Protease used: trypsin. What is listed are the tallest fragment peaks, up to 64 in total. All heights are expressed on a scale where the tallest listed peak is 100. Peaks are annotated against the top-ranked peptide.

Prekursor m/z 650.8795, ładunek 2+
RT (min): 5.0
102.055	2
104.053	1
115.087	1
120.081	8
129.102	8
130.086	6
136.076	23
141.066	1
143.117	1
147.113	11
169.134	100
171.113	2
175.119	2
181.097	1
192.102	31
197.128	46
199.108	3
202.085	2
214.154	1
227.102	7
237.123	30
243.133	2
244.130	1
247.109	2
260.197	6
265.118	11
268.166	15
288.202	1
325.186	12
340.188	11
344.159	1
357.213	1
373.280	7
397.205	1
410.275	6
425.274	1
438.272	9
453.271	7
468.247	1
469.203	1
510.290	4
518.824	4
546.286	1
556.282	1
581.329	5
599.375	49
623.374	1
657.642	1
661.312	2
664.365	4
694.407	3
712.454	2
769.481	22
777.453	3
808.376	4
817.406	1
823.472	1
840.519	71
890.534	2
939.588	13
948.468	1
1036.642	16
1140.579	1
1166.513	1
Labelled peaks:
147.113 y1
260.197 y2
373.280 y3
599.375 y5
712.454 y6
769.481 y7
840.519 y8
939.588 y9
1036.642 y10
518.824 y10^2
265.118 b2
129.102 y1-H2O
130.086 y1-NH3
247.109 b2-H2O
344.159 b3-H2O
237.123 a2
143.117 int VA-CO
169.134 int PV-CO
171.113 int VA
181.097 int TP-H2O
197.128 int PV
199.108 int TP
227.102 int PE
243.133 int EL
268.166 int PVA
325.186 int PVAG
340.188 int IPE
397.205 int GIPE
438.272 int PVAGI
453.271 int IPEL
102.055 imm E
136.076 imm Y
Best candidate: YTPVAGIPELLK
Match confidence: 99%
Alternative assignments: nothing close
Mods: none | Molecular formula: C62H101N13O17 | Calculated mass: 1299.7438 Da | Bond coverage: 9 of 11 | Precursor neutral mass: 1299.744 Da | Order not shown by the fragments: Y1-T2, P8-E9